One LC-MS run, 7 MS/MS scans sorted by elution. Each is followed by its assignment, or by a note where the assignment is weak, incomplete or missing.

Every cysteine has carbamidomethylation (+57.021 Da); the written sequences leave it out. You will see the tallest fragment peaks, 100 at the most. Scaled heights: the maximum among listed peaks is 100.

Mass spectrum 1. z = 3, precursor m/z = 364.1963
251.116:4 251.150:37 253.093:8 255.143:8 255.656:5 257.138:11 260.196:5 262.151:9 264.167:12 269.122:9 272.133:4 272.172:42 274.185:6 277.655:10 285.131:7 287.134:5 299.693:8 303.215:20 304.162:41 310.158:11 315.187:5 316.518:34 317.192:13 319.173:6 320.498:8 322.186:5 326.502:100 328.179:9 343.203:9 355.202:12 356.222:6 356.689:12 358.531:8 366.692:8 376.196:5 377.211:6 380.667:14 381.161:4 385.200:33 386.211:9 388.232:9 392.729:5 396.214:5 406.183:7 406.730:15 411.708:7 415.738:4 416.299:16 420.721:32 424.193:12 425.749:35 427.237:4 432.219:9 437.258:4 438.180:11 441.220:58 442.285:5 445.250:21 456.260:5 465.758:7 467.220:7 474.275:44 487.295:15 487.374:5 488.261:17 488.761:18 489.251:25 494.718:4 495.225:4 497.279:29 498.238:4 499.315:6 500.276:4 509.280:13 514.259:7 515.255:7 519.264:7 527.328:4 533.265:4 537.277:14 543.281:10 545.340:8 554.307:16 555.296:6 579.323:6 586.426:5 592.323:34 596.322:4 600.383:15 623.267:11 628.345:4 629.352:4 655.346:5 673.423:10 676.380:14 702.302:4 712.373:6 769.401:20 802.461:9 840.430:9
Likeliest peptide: IHAGGTLHER (99%)
Peak assignments: [(251.150, "b2"), (257.138, "y7^3+"), (277.655, "y4^2+"), (287.134, "y2-NH3"), (304.162, "y2"), (319.173, "y5-H2O^2+"), (322.186, "b3"), (326.502, "y9^3+"), (328.179, "y5^2+"), (356.689, "y6^2+"), (376.196, "y7-H2O^2+"), (385.200, "y7^2+"), (411.708, "y8-H2O^2+"), (420.721, "y8^2+"), (424.193, "y3-NH3"), (441.220, "y3"), (489.251, "y9^2+"), (509.280, "a6"), (519.264, "b6-H2O"), (537.277, "b6"), (554.307, "y4"), (655.346, "y5"), (712.373, "y6"), (769.401, "y7"), (840.430, "y8")]

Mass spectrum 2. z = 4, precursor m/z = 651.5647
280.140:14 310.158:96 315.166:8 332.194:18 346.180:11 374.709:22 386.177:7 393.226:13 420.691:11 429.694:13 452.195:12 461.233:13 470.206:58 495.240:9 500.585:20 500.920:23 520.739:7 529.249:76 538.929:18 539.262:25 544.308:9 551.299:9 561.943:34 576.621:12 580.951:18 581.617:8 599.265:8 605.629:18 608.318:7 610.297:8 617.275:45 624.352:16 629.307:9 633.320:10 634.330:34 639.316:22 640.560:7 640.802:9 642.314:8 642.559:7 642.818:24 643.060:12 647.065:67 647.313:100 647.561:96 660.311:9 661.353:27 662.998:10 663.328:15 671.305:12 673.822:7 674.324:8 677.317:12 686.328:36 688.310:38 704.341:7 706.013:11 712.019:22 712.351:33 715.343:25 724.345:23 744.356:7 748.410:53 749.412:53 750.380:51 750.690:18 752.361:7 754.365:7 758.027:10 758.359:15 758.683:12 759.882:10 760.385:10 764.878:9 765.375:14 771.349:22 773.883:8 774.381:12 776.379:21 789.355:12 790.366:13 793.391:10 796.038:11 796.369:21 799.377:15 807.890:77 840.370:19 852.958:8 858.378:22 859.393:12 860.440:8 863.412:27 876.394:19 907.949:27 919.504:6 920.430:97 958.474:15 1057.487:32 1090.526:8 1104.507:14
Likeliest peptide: K[Biotin]DFATSIDKNTVHGSDSLENAK (90%)
Peak assignments: [(315.166, "y3-NH3"), (332.194, "y3"), (386.177, "b5-H2O^2+"), (429.694, "b6-H2O^2+"), (452.195, "b2-H2O"), (461.233, "y4"), (470.206, "b2"), (495.240, "b7^2+"), (500.585, "y14^3+"), (500.920, "y14^3+ isotope"), (520.739, "y10-NH3^2+"), (529.249, "y10^2+"), (538.929, "y15^3+"), (539.262, "y15^3+ isotope"), (561.943, "b13^3+"), (576.621, "y16^3+"), (580.951, "b14^3+"), (599.265, "b3-H2O"), (605.629, "y17^3+"), (617.275, "b3"), (629.307, "y12^2+"), (639.316, "y18^3+"), (647.065, "precursor-H2O^4+"), (647.313, "precursor-NH3^4+"), (647.561, "precursor-NH3^4+ isotope"), (661.353, "y6"), (662.998, "y19^3+"), (663.328, "y19^3+ isotope"), (673.822, "b10^2+"), (674.324, "b10^2+ isotope"), (677.317, "b17^3+"), (686.328, "y13^2+"), (688.310, "b4"), (712.019, "y20^3+"), (712.351, "y20^3+ isotope"), (715.343, "b11-H2O^2+"), (724.345, "b11^2+"), (750.380, "y14^2+"), (758.027, "b19^3+"), (758.359, "y7-H2O"), (764.878, "b12-H2O^2+"), (765.375, "b12-NH3^2+"), (771.349, "b5-H2O"), (773.883, "b12^2+"), (774.381, "b12^2+ isotope"), (776.379, "y7"), (789.355, "b5"), (796.038, "b20^3+"), (796.369, "b20^3+ isotope"), (799.377, "y15-NH3^2+"), (807.890, "y15^2+"), (858.378, "b6-H2O"), (863.412, "y8"), (876.394, "b6"), (907.949, "y17^2+"), (920.430, "y9"), (958.474, "y18^2+"), (1057.487, "y10"), (1104.507, "b8")]

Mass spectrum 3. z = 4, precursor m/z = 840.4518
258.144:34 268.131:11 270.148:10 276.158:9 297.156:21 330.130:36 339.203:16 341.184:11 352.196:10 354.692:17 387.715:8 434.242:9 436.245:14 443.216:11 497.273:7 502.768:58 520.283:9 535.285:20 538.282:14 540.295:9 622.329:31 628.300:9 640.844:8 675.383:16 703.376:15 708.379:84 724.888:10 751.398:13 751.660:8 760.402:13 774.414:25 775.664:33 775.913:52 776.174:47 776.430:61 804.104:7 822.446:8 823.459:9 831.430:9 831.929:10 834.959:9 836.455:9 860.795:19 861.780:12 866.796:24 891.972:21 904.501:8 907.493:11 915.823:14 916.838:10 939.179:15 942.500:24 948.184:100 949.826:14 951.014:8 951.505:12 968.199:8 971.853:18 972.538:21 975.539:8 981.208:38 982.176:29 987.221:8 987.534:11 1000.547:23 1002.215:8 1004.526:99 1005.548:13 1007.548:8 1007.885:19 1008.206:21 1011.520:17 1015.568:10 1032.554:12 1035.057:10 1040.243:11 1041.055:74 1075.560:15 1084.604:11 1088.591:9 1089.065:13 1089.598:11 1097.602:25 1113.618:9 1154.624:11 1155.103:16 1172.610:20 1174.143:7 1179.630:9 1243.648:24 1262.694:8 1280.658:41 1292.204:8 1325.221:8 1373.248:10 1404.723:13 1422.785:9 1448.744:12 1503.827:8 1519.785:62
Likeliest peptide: VAAPPPAATPAAPAPAAEKPVEKPGHQVTSPFVGT (85%)
Peak assignments: [(258.144, "y3-H2O"), (270.148, "internal ATP"), (276.158, "y3"), (339.203, "b4"), (341.184, "internal PAAT"), (434.242, "internal PPPAA"), (497.273, "internal PAAEK"), (520.283, "y5"), (675.383, "b8"), (776.430, "b9"), (831.430, "y16-H2O^2+"), (831.929, "y16-NH3^2+"), (861.780, "y26^3+"), (904.501, "y17^2+"), (1004.526, "y19^2+"), (1007.548, "y31^3+"), (1007.885, "y31^3+ isotope"), (1015.568, "b12"), (1088.591, "y21^2+"), (1172.610, "y23^2+"), (1243.648, "y25^2+"), (1262.694, "b15-H2O"), (1292.204, "y26^2+"), (1404.723, "y29-H2O^2+"), (1422.785, "b17")]

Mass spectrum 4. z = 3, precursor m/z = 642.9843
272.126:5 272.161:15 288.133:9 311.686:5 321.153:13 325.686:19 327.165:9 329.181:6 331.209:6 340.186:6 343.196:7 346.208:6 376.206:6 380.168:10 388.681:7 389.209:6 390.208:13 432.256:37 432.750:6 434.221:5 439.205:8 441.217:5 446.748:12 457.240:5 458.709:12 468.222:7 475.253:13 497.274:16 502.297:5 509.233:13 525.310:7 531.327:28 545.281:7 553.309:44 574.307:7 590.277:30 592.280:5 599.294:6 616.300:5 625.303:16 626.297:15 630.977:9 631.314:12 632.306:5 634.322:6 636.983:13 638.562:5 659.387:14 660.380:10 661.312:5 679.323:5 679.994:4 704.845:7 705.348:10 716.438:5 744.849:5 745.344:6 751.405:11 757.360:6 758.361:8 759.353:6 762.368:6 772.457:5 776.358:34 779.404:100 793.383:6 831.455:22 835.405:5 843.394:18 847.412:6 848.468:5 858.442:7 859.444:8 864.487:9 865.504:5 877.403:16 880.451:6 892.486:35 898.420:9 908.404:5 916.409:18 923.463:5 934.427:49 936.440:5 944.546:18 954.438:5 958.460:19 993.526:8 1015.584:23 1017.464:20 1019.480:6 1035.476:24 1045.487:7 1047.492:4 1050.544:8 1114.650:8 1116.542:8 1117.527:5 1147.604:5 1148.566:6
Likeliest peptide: GERPLPELTGTWDEQAK (90%)
Peak assignments: [(272.161, "internal LTG"), (288.133, "internal TW"), (325.686, "b6^2+"), (329.181, "y3-NH3"), (340.186, "internal LPE"), (346.208, "y3"), (380.168, "y6-NH3^2+"), (388.681, "y6^2+"), (390.208, "b7^2+"), (439.205, "y7^2+"), (446.748, "b8^2+"), (457.240, "y4-H2O"), (458.709, "y8-H2O^2+"), (475.253, "y4"), (497.274, "b9^2+"), (509.233, "y9-H2O^2+"), (525.310, "a5"), (553.309, "b5"), (590.277, "y5"), (636.983, "precursor-H2O^3+"), (679.323, "y12-NH3^2+"), (751.405, "a7"), (762.368, "b7-NH3"), (776.358, "y6"), (779.404, "b7"), (864.487, "a8"), (877.403, "y7"), (892.486, "b8"), (916.409, "y8-H2O"), (934.427, "y8"), (993.526, "b9"), (1017.464, "y9-H2O"), (1035.476, "y9"), (1050.544, "b10"), (1148.566, "y10")]

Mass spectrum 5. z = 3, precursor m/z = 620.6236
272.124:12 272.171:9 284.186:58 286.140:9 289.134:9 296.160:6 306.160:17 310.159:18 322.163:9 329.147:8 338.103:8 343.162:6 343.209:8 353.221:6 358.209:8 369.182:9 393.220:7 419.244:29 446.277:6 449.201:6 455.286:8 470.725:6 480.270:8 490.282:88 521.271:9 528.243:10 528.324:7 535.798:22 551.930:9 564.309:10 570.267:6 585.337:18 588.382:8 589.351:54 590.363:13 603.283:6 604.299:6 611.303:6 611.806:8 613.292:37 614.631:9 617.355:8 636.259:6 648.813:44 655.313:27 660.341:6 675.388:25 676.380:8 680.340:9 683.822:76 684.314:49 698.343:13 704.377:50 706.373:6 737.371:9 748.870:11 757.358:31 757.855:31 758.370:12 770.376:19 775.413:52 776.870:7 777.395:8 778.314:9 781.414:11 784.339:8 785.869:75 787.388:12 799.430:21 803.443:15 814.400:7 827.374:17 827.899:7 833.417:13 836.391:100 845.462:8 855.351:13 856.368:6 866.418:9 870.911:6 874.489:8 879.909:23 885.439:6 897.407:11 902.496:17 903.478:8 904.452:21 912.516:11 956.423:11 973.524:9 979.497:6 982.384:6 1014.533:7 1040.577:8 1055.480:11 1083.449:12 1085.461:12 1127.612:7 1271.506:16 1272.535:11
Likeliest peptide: no confident match

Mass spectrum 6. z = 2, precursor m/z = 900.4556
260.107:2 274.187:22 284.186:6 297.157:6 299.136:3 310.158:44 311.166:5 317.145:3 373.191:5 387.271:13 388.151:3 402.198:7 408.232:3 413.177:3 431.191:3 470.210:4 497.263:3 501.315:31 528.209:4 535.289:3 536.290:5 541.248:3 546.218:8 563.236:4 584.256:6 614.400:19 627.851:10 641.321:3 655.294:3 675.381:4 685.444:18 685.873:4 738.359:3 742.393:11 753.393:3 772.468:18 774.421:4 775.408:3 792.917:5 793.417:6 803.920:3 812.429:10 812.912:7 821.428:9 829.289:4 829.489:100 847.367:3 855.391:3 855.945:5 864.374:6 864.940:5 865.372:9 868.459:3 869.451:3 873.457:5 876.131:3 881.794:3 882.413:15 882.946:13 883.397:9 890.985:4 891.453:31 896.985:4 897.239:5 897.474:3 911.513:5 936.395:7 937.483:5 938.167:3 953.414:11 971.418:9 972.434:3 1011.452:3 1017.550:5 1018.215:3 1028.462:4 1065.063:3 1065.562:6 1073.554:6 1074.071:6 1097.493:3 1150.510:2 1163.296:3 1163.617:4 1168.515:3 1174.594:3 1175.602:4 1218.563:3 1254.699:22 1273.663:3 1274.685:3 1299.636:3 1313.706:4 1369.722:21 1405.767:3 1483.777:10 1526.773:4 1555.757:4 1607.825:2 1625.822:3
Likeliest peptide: ASGTNDK[Biotin]AGSALNLVR (70%)
Peak assignments: [(274.187, "y2"), (299.136, "b4-H2O"), (317.145, "b4"), (387.271, "y3"), (413.177, "b5-H2O"), (431.191, "b5"), (470.210, "internal DK[Biotin]"), (501.315, "y4"), (528.209, "b6-H2O"), (541.248, "internal DK[Biotin]A"), (546.218, "b6"), (614.400, "y5"), (627.851, "y10^2+"), (685.444, "y6"), (742.393, "y12^2+"), (772.468, "y7"), (792.917, "y13^2+"), (793.417, "y13^2+ isotope"), (812.429, "y14-H2O^2+"), (812.912, "y14-NH3^2+"), (821.428, "y14^2+"), (829.489, "y8"), (855.945, "y15-H2O^2+"), (864.940, "y15^2+"), (891.453, "precursor-H2O^2+"), (953.414, "b8-H2O"), (971.418, "b8"), (1028.462, "b9"), (1168.515, "b11-H2O"), (1254.699, "y10"), (1369.722, "y11"), (1483.777, "y12"), (1625.822, "b15")]

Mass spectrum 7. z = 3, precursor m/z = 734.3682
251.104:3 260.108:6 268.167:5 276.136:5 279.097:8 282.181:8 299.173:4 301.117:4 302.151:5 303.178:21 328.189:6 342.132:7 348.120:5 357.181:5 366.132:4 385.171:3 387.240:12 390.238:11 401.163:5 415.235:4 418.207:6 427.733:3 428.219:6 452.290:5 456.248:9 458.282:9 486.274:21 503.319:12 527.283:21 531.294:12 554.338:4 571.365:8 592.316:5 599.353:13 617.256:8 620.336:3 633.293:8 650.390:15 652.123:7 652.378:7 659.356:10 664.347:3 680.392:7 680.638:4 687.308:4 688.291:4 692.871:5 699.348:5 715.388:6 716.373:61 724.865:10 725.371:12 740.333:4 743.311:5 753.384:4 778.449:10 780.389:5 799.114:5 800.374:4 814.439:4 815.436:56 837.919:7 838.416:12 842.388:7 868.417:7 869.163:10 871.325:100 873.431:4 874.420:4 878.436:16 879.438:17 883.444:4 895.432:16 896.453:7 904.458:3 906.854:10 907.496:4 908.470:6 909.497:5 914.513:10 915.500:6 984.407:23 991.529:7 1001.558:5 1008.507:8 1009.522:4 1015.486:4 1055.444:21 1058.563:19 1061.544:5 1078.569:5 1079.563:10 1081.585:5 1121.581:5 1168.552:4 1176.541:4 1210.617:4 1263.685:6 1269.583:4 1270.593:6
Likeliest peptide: VEVQAPEDFQGSVVGQLN[Deamidated]QR (98%)
Peak assignments: [(299.173, "internal VQA"), (303.178, "y2"), (328.189, "b3"), (342.132, "internal PED"), (357.181, "internal EVQ"), (418.207, "y3"), (428.219, "internal EVQA"), (456.248, "b4"), (527.283, "b5"), (531.294, "y4"), (617.256, "internal PEDFQ"), (659.356, "y5"), (699.348, "y6-NH3"), (716.373, "y6"), (724.865, "y13^2+"), (725.371, "y13^2+ isotope"), (753.384, "b7"), (780.389, "y14-H2O^2+"), (815.436, "y7"), (837.919, "y15^2+"), (838.416, "y15^2+ isotope"), (868.417, "b8"), (873.431, "y16^2+"), (914.513, "y8"), (1001.558, "y9"), (1015.486, "b9"), (1058.563, "y10"), (1269.583, "b12-H2O")]

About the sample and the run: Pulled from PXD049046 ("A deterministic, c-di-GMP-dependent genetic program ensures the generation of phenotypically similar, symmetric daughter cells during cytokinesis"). Sample origin: Myxococcus xanthus. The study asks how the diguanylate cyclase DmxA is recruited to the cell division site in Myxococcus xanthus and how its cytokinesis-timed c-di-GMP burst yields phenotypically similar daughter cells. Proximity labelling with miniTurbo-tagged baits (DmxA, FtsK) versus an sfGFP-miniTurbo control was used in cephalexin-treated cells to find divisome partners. Experimental condition: material: cells; treatment: biotin 100 µM and cephalexin 35 µg/ml; time: 4 h; medium: 1% CTT liquid medium; extract: streptavidin enrichment of biotinylated proteins, on-bead tryptic digest. Digested with trypsin. Spectra from Orbitrap Exploris 480, fragmentation method HCD.